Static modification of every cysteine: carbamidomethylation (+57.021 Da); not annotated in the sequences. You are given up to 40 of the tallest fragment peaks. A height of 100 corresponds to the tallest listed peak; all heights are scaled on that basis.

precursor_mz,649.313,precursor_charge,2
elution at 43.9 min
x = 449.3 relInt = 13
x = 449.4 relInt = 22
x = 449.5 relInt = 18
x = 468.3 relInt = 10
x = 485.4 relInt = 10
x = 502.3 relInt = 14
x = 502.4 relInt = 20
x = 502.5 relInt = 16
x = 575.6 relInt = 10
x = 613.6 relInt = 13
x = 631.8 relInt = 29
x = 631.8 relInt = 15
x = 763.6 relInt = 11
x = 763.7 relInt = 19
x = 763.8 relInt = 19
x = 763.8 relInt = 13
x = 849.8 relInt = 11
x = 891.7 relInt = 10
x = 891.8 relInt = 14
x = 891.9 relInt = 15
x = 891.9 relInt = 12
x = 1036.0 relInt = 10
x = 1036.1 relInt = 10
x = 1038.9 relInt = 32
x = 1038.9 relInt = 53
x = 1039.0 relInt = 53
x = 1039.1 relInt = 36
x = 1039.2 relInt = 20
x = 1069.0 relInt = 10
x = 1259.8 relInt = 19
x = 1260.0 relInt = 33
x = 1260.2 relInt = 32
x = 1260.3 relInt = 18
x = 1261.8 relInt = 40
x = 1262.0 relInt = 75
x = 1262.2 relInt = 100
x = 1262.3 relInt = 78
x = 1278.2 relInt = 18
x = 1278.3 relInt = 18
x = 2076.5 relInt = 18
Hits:
1. MQFQSNISQSK | low
Matched peaks: 449.4 -> y_4 | 763.8 -> y_7 | 891.9 -> y_8 | 1038.9 -> y_9 | 849.8 -> b_7

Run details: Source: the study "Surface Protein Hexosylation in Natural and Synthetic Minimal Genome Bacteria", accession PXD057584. Organisms in this study: Mycoplasmoides genitalium G37 and Mycoplasma mycoides subsp. capri str. GM12. Sample conditions: strain: JCVI-Syn3A; material: membrane-enriched cell fraction; genotype: synthetic minimal genome; medium: SP4 medium with 3 mg/mL maltose; time: stationary phase; extract: trypsin/Lys-C digest, C18 cleanup. The digest was prepared with trypsin. Instrument used: LTQ Orbitrap Velos Pro. Fragment m/z values are accurate only to about 0.5.